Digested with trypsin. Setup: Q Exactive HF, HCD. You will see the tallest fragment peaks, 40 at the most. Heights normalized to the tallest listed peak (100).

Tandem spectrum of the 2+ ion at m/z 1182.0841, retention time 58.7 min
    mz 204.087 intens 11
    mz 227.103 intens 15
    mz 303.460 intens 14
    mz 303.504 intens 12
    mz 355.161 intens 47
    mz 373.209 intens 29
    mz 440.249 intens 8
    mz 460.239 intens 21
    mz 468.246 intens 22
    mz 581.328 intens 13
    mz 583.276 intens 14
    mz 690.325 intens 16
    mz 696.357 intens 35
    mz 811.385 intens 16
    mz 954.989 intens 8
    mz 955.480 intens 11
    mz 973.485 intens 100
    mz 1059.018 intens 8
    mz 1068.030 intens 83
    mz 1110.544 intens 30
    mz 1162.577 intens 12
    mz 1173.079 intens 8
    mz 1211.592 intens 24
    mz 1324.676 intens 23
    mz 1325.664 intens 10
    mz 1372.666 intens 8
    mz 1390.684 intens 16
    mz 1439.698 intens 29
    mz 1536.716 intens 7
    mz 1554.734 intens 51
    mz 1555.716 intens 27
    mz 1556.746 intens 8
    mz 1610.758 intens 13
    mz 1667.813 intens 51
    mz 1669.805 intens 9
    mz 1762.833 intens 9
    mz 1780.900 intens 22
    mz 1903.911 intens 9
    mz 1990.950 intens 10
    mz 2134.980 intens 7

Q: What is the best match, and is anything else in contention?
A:
- VEPEQIIDDLTHPSVTESPEK, probability 99%

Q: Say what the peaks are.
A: 373.209 [y3] | 460.239 [y4] | 690.325 [y6] | 973.485 [y9] | 1110.544 [y10] | 1211.592 [y11] | 1324.676 [y12] | 1439.698 [y13] | 1554.734 [y14] | 1667.813 [y15] | 1780.900 [y16] | 954.989 [y17^2] | 1068.030 [y19^2] | 583.276 [b5] | 696.357 [b6] | 1390.684 [b12] | 1990.950 [b18] | 955.480 [y9-18] | 1536.716 [y14-18] | 1059.018 [y19-18^2] | 1372.666 [b12-18] | 1173.079 [parent-18^2] | 227.103 [int(EP)] | 355.161 [int(PEQ)] | 468.246 [int(PEQI)] | 581.328 [int(PEQII)]

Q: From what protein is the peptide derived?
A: UDP-glucose 6-dehydrogenase (sgl, O02373), residues 367 to 387.

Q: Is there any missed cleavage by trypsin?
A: Zero.